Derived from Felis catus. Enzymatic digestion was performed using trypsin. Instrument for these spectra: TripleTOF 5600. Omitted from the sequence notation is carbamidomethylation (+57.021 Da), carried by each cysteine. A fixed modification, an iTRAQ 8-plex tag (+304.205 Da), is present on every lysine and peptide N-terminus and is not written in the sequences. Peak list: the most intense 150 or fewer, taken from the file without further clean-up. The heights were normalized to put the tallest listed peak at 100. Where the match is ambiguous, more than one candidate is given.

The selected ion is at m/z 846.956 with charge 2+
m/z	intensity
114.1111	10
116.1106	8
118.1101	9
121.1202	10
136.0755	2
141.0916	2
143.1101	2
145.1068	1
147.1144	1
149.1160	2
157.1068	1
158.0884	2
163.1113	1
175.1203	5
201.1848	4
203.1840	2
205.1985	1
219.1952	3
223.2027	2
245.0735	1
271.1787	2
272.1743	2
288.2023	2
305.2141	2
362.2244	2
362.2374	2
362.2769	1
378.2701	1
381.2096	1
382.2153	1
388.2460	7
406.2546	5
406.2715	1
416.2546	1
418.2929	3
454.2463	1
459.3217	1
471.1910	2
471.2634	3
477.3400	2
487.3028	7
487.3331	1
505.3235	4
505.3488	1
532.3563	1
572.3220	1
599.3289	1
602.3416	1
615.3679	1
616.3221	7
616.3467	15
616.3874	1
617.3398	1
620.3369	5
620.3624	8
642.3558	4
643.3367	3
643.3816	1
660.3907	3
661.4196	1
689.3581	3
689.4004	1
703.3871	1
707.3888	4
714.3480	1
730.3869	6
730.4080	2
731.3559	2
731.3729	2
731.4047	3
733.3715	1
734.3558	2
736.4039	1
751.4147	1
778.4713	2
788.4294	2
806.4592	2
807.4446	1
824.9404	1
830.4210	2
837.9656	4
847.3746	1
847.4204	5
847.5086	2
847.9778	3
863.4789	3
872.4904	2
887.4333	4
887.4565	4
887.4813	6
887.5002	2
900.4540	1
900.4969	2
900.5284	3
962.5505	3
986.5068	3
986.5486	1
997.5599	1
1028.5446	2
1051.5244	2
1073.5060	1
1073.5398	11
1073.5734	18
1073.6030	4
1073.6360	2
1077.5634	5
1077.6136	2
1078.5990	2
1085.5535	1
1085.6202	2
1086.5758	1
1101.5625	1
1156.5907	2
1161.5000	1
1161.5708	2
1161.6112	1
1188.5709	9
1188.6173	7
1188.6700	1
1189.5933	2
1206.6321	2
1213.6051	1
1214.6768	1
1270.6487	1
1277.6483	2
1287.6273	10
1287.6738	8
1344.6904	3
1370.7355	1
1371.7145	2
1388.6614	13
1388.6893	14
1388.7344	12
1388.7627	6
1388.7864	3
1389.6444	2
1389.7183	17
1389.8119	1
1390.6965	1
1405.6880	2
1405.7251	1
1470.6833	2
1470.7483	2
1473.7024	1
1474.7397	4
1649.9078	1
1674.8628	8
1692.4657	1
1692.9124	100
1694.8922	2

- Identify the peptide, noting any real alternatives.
  #1 TVDSVGVDEAQIR (prob. 99%)

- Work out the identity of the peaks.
  1692.9124: p
1073.5734: y10
616.3467: y5
1388.6893: b11-NH3
114.1111: tag reporter
121.1202: tag reporter
118.1101: tag reporter
1188.5709: y11
620.3624: b3
116.1106: tag reporter
1287.6738: y12
1188.6173: b9-H2O
487.3028: y4
1077.5634: b8
175.1203: y1
406.2546: b1
707.3888: b4
505.3235: b2
887.4565: y8
837.9656: p-H2O++
863.4789: b6
962.5505: b7
305.2141: intact tag
477.3400: a2
731.3729: y6
806.4592: b5
1405.6880: b11
1206.6321: b9
1277.6483: b10
830.4210: y7
271.1787: y2-NH3
288.2023: y2
602.3416: b3-H2O
714.3480: y6-NH3
416.2546: y3
378.2701: a1
157.1068: y1-H2O
1270.6487: y12-NH3

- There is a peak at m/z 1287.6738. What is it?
  The ion y12 accounts for m/z 1287.6738: the last 12 residues (VDSVGVDEAQIR), charge 1+.

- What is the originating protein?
  Ring finger protein 213 (RNF213, A0ABI7Z923), residues 2669 to 2681.

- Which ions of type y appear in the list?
  y1, y2, y3, y4, y5, y6, y7, y8, y10, y11 and y12.

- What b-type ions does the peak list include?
  b1, b2, b3, b4, b5, b6, b7, b8, b9, b10 and b11.